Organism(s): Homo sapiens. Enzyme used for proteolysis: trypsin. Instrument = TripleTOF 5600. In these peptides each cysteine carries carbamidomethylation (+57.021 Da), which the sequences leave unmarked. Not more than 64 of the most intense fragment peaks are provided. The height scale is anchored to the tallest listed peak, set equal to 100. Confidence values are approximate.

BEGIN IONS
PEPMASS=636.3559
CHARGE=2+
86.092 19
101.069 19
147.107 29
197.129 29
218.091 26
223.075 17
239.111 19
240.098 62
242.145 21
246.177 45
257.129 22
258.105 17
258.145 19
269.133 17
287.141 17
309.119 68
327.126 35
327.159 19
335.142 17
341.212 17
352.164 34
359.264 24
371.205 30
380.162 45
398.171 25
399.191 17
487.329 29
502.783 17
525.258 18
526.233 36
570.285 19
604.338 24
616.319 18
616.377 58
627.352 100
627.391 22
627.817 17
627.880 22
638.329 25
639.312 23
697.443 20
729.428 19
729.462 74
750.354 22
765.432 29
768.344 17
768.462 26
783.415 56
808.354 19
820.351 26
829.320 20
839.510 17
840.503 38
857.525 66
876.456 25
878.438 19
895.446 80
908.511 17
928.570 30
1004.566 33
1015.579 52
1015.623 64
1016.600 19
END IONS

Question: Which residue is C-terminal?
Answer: K (lysine).

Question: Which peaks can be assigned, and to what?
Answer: 246.177: y2 | 359.264: y3 | 487.329: y4 | 616.377: y5 | 729.462: y6 | 857.525: y7 | 928.570: y8 | 1015.579: y9 | 257.129: b2 | 839.510: y7-H2O | 840.503: y7-NH3 | 239.111: b2-H2O | 240.098: b2-NH3 | 327.126: b3-NH3 | 398.171: b4-NH3 | 525.258: b5-H2O | 526.233: b5-NH3 | 638.329: b6-H2O | 639.312: b6-NH3 | 768.344: b7-NH3 | 895.446: b8-H2O | 101.069: a1 | 627.352: prec-H2O 2+ | 287.141: internal QSA

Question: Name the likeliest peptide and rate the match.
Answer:
  QQSAQLEQLVK [99%]

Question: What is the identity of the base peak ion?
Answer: It is prec-H2O 2+ at m/z 627.352: the whole peptide after loss of water.

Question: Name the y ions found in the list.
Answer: y2, y3, y4, y5, y6, y7, y8 and y9.